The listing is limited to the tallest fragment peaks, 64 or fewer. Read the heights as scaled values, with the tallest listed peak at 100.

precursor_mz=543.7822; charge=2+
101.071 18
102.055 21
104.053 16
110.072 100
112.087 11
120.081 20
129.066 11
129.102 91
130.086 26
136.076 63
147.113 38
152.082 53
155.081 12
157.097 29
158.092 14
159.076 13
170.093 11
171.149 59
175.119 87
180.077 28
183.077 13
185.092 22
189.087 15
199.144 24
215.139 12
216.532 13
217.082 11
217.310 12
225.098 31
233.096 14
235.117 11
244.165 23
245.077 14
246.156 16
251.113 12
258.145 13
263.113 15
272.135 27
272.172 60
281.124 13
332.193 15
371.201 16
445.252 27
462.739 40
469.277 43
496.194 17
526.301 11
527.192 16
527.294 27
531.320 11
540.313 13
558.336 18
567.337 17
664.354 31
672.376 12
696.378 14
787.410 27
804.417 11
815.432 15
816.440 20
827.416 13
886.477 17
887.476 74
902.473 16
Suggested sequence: SPSFQAPPQK
Match probability: 90%
Lower-ranked matches: nothing close
Intensity explained: 20%
Bond coverage: 4 of 9
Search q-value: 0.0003
Species: Homo sapiens
Stretches of unproven order: S1-P2, S3-Q5, P7-Q9
Identified fragments: 101.071 immonium Q; 120.081 immonium F; 129.102 y1-H2O; 130.086 y1-NH3; 147.113 y1; 157.097 a2; 185.092 b2; 258.145 y2-NH3; 469.277 y4; 540.313 y5; 902.473 y8

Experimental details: Sample: Homo sapiens. Sample conditions: material: brain tissue; clinical group: idiopathic Parkinson's disease. The digesting enzyme was trypsin. MS instrument: Q Exactive HF | fragmentation: HCD.